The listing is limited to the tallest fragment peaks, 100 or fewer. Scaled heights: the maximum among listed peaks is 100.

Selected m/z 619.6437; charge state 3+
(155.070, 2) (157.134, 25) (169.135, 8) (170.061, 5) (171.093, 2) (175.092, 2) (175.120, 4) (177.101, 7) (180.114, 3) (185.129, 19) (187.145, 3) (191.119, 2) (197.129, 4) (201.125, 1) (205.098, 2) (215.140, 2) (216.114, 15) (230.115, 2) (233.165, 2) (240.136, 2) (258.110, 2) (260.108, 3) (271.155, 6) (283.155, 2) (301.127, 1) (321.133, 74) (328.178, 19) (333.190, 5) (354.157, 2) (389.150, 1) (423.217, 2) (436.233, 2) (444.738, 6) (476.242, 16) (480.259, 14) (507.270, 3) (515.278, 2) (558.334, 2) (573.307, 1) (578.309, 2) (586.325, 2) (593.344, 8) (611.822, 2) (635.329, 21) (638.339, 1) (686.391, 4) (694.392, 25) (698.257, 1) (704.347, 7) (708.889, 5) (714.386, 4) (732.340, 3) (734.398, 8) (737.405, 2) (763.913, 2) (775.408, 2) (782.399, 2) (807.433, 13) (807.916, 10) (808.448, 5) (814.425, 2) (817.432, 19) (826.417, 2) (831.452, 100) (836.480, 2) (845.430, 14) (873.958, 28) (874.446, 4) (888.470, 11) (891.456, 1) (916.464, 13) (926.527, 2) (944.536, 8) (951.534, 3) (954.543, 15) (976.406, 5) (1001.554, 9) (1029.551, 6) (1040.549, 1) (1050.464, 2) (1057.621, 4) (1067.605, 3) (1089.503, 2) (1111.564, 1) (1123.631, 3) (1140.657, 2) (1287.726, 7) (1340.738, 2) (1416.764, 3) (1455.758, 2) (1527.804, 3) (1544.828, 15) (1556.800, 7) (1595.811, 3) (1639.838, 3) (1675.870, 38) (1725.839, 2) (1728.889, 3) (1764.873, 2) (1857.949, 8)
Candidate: [Carbamidomethyl]-WGTDEEKFITIFGTR
ID confidence: doubtful
Neutral mass: 1855.909 Da
Annotated peaks: 175.120 y1 +R; 333.190 y3 +GT; 480.259 y4 +F; 593.344 y5 +I; 694.392 y6 +T; 954.543 y8 +FI; 1340.738 y11 +EEK; 1455.758 y12 +D; 1556.800 y13 +T; 1050.464 b8; 1595.811 y14-H2O; 216.114 a1

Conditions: Sample source (organism): Homo sapiens. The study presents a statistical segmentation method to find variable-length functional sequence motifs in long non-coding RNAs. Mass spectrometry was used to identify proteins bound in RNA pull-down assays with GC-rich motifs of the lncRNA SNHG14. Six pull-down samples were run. The enzyme used for digestion was trypsin. The data come from Orbitrap Exploris 480. The peak lists were processed by MaxQuant, which moves fragments of known charge to their 1+ m/z.